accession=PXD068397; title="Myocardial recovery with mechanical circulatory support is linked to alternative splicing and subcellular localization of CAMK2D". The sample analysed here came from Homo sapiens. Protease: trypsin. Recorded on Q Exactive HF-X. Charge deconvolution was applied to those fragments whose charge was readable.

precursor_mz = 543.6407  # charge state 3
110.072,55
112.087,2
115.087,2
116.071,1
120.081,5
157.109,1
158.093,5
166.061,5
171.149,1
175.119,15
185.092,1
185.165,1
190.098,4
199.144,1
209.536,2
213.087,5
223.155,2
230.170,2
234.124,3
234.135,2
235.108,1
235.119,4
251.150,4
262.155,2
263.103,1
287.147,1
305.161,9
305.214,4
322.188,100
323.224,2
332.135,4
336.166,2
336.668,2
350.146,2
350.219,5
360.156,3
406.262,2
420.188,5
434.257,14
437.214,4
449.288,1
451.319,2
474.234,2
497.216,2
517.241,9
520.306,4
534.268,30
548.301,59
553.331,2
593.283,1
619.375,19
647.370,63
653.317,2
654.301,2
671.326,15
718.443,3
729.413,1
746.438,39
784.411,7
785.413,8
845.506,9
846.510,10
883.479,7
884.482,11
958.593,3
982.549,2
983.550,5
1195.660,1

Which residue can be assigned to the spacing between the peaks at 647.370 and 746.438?
The interval measures 99.068 and matches valine (V), residue mass 99.068.

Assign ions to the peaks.
y1 175.12, y2 322.19, y3 437.21, y4 534.27, y5 671.33, y5^2 336.17, y6 784.41, y7 883.48, y8 982.55, y10 1195.66, b1 434.26, b2 548.30, b3 647.37, b4 746.44, b5 845.51, b6 958.59, y1-H2O 157.11, y1-NH3 158.09, y2-NH3 305.16, y3-NH3 420.19, y4-NH3 517.24, y5-H2O 653.32, y5-NH3 654.30, b4-NH3 729.41, a1 406.26, a2 520.31, a3 619.38, a4 718.44, internal VV-CO 171.15, internal PD-CO 185.09, internal VV 199.14, internal PD 213.09, internal IH-CO 223.16, internal DF-CO 235.11, internal HP 235.12, internal IH 251.15, internal DF 263.10, internal HPD 350.15, internal VIH 350.22, internal PDF 360.16, internal VVIH 449.29, internal HPDF 497.22, immonium H 110.07, immonium R-NH3 112.09, immonium F 120.08, tag ion 305.21

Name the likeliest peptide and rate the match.
#1 [TMTpro]-ENVVVIHPDFR (confidence 0.99)

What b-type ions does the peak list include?
b1, b2, b3, b4, b5 and b6.

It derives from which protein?
von Willebrand factor A domain-containing protein 8 (VWA8, A3KMH1), residues 888 to 898.

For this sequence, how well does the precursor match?
A theoretical m/z of 543.6408 puts the error at -0.3 ppm.